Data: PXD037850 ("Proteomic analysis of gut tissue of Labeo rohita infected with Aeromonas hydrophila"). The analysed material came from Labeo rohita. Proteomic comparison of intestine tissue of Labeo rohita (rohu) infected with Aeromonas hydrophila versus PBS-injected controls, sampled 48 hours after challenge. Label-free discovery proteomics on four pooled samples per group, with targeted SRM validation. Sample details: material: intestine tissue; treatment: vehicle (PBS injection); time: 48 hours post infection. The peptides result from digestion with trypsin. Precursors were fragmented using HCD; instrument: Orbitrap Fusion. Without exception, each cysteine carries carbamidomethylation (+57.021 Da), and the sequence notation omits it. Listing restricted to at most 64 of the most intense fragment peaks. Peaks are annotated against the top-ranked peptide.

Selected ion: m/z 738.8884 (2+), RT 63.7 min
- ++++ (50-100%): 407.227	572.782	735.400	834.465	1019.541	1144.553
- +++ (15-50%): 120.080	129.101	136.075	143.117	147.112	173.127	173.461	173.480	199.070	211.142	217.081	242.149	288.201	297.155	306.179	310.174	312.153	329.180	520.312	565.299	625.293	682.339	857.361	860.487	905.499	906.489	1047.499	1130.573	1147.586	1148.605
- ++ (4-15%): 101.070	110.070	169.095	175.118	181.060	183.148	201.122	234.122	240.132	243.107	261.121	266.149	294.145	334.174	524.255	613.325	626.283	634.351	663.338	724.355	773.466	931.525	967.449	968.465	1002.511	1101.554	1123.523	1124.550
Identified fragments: 147.112 [y1] | 310.174 [y2] | 407.227 [y3] | 520.312 [y4] | 634.351 [y5] | 735.400 [y6] | 834.465 [y7] | 905.499 [y8] | 1019.541 [y9] | 217.081 [b2] | 129.101 [y1-H2O] | 1002.511 [y9-NH3] | 1130.573 [y10-NH3] | 565.299 [y10-H2O++] | 199.070 [b2-H2O] | 312.153 [b3-H2O] | 625.293 [b6-H2O] | 724.355 [b7-H2O] | 173.127 [internal SL-CO] | 183.148 [internal LP-CO] | 201.122 [internal SL] | 211.142 [internal LP] | 242.149 [internal LQ] | 243.107 [internal QN] | 261.121 [internal PY] | 329.180 [internal SLQ] | 101.070 [imm. Q] | 136.075 [imm. Y]
What it could be:
- ESLQNAVTNLPYK (confident, 99%)
Mods: none
Formula: C65H105N17O22
Bond coverage: 10 of 12
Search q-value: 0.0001
Stretches of unproven order: E1-S2, L3-Q4